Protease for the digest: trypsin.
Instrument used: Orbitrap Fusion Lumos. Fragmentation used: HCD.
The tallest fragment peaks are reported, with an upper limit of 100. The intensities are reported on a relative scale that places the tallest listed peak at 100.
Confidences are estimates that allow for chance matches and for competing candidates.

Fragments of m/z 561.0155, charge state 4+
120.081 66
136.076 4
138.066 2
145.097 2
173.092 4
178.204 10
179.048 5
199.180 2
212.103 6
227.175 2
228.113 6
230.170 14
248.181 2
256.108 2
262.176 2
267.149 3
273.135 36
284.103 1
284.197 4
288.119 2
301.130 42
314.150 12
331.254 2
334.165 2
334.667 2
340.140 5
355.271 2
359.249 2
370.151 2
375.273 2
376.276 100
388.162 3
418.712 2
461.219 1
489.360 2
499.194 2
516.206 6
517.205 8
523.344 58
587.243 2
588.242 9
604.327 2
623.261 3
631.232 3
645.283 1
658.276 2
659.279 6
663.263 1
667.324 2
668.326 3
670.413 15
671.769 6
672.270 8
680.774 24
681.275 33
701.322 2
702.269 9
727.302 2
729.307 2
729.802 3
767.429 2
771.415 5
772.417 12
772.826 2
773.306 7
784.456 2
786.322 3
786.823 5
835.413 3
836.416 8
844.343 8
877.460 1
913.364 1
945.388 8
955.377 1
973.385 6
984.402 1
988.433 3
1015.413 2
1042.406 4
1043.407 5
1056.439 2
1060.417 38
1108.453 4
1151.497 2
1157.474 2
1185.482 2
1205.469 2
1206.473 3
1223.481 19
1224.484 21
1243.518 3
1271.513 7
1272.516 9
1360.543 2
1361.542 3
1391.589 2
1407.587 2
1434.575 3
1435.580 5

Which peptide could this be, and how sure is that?
HYSEAAADREDDPNFFK[TMT6plex] (0.99)

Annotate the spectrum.
376.276 -> y1 +K[TMT6plex]; 523.344 -> y2 +F; 262.176 -> y2++; 670.413 -> y3 +F; 784.456 -> y4 +N; 301.130 -> b2 +HY; 388.162 -> b3 +S; 517.205 -> b4 +E; 588.242 -> b5 +A; 659.279 -> b6 +A; 623.261 -> b11++; 1360.543 -> b12 +D; 680.774 -> b12++; 729.307 -> b13++ +P; 786.322 -> b14++ +N; 359.249 -> y1-NH3; 767.429 -> y4-NH3; 370.151 -> b3-H2O; 499.194 -> b4-H2O; 671.769 -> b12-H2O++; 273.135 -> a2; 212.103 -> internal-PN; 288.119 -> internal-SEA; 516.206 -> internal-DRED; 120.081 -> imm(F); 136.076 -> imm(Y); 230.170 -> tag ion; 672.270 -> b12-H2O++ 13C; 681.275 -> b12++ 13C; 786.823 -> b14++ 13C; 1361.542 -> b12 13C

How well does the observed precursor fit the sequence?
Referenced to the computed m/z of 561.0157, the error is -0.4 ppm.

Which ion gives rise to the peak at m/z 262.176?
The m/z 262.176 peak is y2++, meaning the last 2 residues (FK), charge 2+.

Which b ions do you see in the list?
b2, b3, b4, b5, b6, b11, b12, b13 and b14.

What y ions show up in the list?
y1, y2, y3 and y4.